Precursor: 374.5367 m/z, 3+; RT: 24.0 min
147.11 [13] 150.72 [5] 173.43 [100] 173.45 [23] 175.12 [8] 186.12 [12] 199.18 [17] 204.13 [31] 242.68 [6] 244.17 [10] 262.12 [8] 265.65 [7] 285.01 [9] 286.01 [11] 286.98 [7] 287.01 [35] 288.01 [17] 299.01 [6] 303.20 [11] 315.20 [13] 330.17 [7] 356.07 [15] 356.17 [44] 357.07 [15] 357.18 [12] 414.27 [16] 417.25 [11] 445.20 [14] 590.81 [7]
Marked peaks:
y1: 147.11
y2: 204.13
y3: 303.20
y4: 417.25
b3: 330.17
b4: 445.20
y2-H2O: 186.12
Sequence: SKNDLFNVGK
Posterior probability: 99%
Alternative assignments: n/a
Monoisotopic mass: 1120.5877 Da
Mass error: +0.5 ppm
Bond coverage: 6 of 9
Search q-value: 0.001
Protein: Membrane protein (CD630_00290, Q18CB1)
Position in protein: 135-144
Organism: Clostridioides difficile
Precursor neutral mass: 1120.588 Da
Residues whose order the peaks leave open: S1-N3, L5-F6

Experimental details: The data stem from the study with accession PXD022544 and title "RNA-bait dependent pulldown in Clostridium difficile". Sample species: Clostridioides difficile 630. Sample conditions: strain: 630; material: cell lysate; extract: RNA-bait pull-down eluate (streptavidin beads). Proteolysis: trypsin. Fragment spectra were generated by HCD and measured on Orbitrap Fusion.